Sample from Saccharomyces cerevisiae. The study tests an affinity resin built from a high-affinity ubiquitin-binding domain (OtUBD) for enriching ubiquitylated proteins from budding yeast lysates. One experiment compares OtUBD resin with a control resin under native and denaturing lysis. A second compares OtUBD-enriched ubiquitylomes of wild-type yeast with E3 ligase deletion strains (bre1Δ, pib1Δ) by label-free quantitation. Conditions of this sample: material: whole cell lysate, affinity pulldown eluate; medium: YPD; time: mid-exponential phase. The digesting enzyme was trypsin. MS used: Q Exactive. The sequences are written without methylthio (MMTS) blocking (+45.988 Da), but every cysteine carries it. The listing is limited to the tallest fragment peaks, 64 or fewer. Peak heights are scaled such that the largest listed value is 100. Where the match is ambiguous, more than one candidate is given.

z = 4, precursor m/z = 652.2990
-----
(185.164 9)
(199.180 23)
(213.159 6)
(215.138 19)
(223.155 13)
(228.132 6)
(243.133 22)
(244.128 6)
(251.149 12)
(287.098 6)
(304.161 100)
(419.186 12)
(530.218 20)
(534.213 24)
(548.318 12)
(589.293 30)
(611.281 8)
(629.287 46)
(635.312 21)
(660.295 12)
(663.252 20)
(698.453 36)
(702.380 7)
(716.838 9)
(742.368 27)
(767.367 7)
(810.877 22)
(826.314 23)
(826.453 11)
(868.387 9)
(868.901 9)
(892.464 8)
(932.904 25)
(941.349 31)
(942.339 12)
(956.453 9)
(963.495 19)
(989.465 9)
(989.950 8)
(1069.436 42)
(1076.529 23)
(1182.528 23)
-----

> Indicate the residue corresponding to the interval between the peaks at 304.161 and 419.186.
It works out to 115.025, which fits aspartate (D) (residue mass 115.027).

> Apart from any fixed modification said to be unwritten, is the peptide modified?
Negative.

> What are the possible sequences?
DGNDKVLEDSTIHIKDYEDDER 99%

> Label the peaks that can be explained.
[(304.16, "y2"), (419.19, "y3"), (534.21, "y4"), (663.25, "y5"), (826.31, "y6"), (941.35, "y7"), (1069.44, "y8"), (1182.53, "y9"), (660.30, "y10²⁺"), (716.84, "y11²⁺"), (767.37, "y12²⁺"), (810.88, "y13²⁺"), (868.39, "y14²⁺"), (932.90, "y15²⁺"), (989.47, "y16²⁺"), (287.10, "b3"), (530.22, "b5"), (629.29, "b6"), (742.37, "b7"), (611.28, "b6-H2O"), (185.16, "internal-VL-CO"), (213.16, "internal-VL"), (215.14, "internal-TI"), (223.16, "internal-IH-CO"), (243.13, "internal-LE"), (244.13, "internal-DK"), (251.15, "internal-IH")]